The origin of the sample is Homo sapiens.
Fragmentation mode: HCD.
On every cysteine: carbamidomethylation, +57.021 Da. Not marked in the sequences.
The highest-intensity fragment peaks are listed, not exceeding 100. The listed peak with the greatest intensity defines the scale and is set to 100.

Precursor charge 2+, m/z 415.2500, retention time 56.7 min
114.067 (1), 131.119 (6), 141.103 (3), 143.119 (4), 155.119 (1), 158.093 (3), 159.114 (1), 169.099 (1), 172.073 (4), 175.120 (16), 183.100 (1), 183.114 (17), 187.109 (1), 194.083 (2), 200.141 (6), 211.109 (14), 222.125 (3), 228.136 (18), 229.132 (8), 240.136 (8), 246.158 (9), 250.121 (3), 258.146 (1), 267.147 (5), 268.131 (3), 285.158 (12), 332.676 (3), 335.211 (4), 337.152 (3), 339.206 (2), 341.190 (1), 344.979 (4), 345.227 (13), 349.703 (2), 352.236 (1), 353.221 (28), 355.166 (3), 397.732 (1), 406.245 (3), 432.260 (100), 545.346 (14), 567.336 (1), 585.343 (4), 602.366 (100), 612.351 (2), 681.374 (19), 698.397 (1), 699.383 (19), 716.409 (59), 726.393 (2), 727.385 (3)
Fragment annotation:
m/z 175.120: y1
m/z 246.158: y2
m/z 345.227: y3
m/z 432.260: y4
m/z 545.346: y5
m/z 602.366: y6
m/z 716.409: y7
m/z 228.136: b2
m/z 285.158: b3
m/z 158.093: y1-NH3
m/z 229.132: y2-NH3
m/z 585.343: y6-NH3
m/z 698.397: y7-H2O
m/z 699.383: y7-NH3
m/z 349.703: y7-H2O^2
m/z 211.109: b2-NH3
m/z 267.147: b3-H2O
m/z 268.131: b3-NH3
m/z 200.141: a2
m/z 406.245: p-H2O^2
m/z 159.114: int SV-CO
m/z 169.099: int SV-H2O
m/z 172.073: int NG
m/z 187.109: int SV
m/z 240.136: int GLS-H2O
m/z 258.146: int GLS
Putative IDs: {"LNGLSVAR": 0.99}
Chemical formula: C35H64N12O11
Bond coverage: 7 of 7
Protein match: Tyrosine-protein phosphatase non-receptor type 14 (PTPN14, Q15678)
Observed mass: 828.485 Da